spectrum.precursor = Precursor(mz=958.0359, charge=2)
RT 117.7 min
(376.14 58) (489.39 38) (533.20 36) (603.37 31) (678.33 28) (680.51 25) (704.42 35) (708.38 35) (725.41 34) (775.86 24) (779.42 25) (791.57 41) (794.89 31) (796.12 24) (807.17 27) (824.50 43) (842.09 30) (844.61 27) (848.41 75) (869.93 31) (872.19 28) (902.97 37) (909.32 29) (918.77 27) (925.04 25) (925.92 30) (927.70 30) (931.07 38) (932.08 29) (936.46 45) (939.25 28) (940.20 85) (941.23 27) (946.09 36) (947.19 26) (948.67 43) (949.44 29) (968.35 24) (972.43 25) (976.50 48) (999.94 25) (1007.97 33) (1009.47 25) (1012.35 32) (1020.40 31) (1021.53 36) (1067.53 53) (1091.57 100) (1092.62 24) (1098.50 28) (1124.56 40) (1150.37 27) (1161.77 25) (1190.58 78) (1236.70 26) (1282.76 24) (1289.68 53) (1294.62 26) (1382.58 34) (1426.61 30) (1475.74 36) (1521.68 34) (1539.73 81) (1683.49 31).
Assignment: VNIIGEVVDQGSTNLK[TMT6plex] 0.99
Molecular formula: C80[13C]4H144N21[15N]O28; Theoretical neutral mass: 1914.0625 Da; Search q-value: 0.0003; Measured neutral mass: 1914.057 Da; Residues the ladder does not order: V1-I3, G5-E6
Interpreted peaks:
y1 376.14
y2 489.39
y3 603.37
y4 704.42
b7-NH3 708.38
b7 725.41
y5 791.57
y13²⁺ 794.89
b8 824.50
y6 848.41
p-H2O²⁺ 948.67
y7 976.50
b10 1067.53
y8 1091.57
y8 13C 1092.62
b11 1124.56
y9 1190.58
y10 1289.68
b13-H2O 1294.62
b14 1426.61
y12 1475.74
b15 1539.73

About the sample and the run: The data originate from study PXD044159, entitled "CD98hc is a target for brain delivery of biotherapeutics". Sample organism: Homo sapiens. The proteins had been digested by trypsin. Instrument: Orbitrap Fusion; fragmentation: CID. Expect fragment mass errors of up to 0.5 m/z.